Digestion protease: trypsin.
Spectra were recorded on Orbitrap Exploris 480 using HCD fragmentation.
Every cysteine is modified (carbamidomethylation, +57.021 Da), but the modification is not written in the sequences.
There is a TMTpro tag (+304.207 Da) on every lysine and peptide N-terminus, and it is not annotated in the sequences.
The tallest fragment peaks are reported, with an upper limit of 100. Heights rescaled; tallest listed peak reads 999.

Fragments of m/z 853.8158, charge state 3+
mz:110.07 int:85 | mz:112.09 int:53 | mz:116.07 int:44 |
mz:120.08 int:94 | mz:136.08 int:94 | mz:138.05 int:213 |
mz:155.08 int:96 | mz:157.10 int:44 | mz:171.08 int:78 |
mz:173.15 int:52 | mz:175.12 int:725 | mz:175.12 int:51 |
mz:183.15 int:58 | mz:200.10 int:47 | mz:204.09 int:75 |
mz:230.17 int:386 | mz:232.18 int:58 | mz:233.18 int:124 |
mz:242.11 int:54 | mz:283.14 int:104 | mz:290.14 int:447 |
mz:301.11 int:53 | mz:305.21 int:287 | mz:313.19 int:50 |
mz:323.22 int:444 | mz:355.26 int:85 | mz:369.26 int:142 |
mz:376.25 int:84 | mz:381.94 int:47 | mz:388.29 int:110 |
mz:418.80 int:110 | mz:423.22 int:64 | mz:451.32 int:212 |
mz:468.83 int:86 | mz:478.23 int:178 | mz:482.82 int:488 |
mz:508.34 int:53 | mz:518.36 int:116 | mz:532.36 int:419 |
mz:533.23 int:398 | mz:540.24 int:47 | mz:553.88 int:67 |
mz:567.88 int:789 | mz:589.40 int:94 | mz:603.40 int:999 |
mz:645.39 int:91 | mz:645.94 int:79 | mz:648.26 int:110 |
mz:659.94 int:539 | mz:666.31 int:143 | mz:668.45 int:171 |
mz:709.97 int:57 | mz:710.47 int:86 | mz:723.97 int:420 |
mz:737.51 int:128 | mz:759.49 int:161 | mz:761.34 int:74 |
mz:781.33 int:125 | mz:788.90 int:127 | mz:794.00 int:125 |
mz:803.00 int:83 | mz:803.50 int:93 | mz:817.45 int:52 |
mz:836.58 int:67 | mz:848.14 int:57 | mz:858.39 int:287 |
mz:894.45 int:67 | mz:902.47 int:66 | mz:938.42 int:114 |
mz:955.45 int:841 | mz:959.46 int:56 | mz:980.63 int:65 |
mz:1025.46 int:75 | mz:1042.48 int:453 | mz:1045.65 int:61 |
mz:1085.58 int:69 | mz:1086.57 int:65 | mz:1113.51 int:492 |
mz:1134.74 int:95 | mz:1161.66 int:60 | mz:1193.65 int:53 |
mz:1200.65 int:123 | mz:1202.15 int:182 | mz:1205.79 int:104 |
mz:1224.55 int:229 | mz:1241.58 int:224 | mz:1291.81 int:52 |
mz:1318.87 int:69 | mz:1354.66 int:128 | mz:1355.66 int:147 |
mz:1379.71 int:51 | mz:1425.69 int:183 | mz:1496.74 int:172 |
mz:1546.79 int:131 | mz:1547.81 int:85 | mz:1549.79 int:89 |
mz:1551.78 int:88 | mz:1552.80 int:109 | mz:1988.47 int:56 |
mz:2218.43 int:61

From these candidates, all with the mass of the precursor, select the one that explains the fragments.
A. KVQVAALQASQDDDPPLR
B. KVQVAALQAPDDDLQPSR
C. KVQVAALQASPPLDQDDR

The answer is C. How many b and y ions match? 24 for A, 21 for B and 29 for C.

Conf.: 0.99
Annotation:
175.12  y_1
290.14  y_2
533.23  y_4
648.26  y_5
761.34  y_6
858.39  y_7
955.45  y_8
478.23  y_8 2+
1042.48  y_9
1113.51  y_10
1241.58  y_11
1354.66  y_12
1425.69  y_13
1496.74  y_14
737.51  b_1
369.26  b_1 2+
836.58  b_2
418.80  b_2 2+
482.82  b_3 2+
532.36  b_4 2+
1134.74  b_5
567.88  b_5 2+
1205.79  b_6
603.40  b_6 2+
1318.87  b_7
659.94  b_7 2+
723.97  b_8 2+
759.49  b_9 2+
803.00  b_10 2+
938.42  y_8-NH3
1025.46  y_9-NH3
1224.55  y_11-NH3
794.00  b_10-H2O 2+
848.14  precursor-NH3 3+
200.10  internal QA
313.19  internal ALQ
423.22  internal PPLD
666.31  internal PPLDQD
112.09  R-NH3 immonium
305.21  cleaved tag
803.50  b_10 2+ iso1
1355.66  y_12 iso1